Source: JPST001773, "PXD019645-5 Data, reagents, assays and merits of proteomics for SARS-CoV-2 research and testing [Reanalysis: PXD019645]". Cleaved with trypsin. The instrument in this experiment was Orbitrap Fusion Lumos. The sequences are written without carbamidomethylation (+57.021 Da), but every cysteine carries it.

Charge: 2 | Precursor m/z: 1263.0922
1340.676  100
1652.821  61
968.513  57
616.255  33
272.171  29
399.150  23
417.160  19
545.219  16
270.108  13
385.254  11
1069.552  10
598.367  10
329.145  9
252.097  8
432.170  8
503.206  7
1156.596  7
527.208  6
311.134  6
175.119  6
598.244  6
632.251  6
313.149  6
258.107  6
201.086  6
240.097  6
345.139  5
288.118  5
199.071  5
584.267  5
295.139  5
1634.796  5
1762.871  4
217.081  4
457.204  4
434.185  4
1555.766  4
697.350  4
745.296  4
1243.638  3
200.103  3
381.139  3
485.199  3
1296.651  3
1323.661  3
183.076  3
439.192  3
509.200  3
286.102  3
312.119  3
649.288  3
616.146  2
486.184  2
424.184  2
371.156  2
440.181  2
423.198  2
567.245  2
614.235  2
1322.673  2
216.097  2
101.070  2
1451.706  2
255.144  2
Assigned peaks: 175.12 y1+; 272.17 y2+; 385.25 y3+; 598.37 y5+; 968.51 y9+; 1069.55 y10+; 1156.60 y11+; 1340.68 y13+; 1555.77 y15+; 1652.82 y16+; 201.09 b2+; 288.12 b3+; 417.16 b4+; 545.22 b5+; 616.26 b6+; 745.30 b7+; 255.14 y2-NH3+; 1322.67 y13-H2O+; 1323.66 y13-NH3+; 1451.71 y14-NH3+; 1634.80 y16-H2O+; 1762.87 y17-H2O+; 183.08 b2-H2O+; 270.11 b3-H2O+; 399.15 b4-H2O+; 527.21 b5-H2O+; 598.24 b6-H2O+; 199.07 SE-H2O internal; 200.10 QA internal; 216.10 SQ internal; 217.08 SE internal; 240.10 EQ-H2O internal; 258.11 EQ internal; 295.14 QPS-H2O internal; 311.13 EQA-H2O internal; 313.15 QPS internal; 329.15 EQA internal; 345.14 SEQ internal; 371.16 PGSE internal; 432.17 SSEQ internal; 457.20 QAEQ internal; 485.20 PGSEN internal; 584.27 PSQPSS internal; 101.07 imm(Q)
Suggested sequence: (+42.01)-ASSEQAEQPSQPSSTPGSENVLPR (very strong)
Mods: acetylation on the N-terminus
Elemental formula: C103H165N31O43
Theoretical neutral mass: 2524.1678 Da
Precursor error: +0.8 ppm
Explained intensity: 88%
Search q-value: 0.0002
Neutral mass: 2524.170 Da
Residues the ladder does not order: A1-S2, S10-Q11, P12-S13, P16-E19, N20-V21